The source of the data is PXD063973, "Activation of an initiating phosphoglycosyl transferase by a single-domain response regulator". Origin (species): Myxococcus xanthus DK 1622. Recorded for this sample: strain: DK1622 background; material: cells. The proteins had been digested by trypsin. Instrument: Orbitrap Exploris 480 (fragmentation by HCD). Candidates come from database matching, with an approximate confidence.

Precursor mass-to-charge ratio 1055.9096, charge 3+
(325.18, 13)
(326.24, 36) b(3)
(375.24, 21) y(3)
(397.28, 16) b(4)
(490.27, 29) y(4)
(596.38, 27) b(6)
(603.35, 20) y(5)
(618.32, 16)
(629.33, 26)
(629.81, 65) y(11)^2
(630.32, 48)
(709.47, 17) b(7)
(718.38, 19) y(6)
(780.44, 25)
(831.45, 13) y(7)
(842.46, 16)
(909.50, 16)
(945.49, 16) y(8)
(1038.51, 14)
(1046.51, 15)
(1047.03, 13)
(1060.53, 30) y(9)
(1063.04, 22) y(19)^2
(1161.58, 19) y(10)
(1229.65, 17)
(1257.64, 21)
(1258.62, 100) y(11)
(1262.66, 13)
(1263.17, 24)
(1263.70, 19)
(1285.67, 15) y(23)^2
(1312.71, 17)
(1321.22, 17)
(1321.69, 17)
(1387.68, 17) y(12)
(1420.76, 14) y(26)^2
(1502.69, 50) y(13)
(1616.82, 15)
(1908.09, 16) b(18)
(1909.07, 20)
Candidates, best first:
* VLLAQALFGKPEGLLLDEPTN[+0.9840]NLDIDSIR - 0.85
* VLLAQALFGKPEGLLLDEPTNN[+0.9840]LDIDSIR - 0.15
Modifications: deamidation on N21; Calculated monoisotopic mass: 3164.6969 Da; Bond coverage: 16 of 28; Measured neutral mass: 3164.707 Da; Residues whose order the peaks leave open: V1-L3, Q5-A6, F8-K10, P11-L16, S27-R29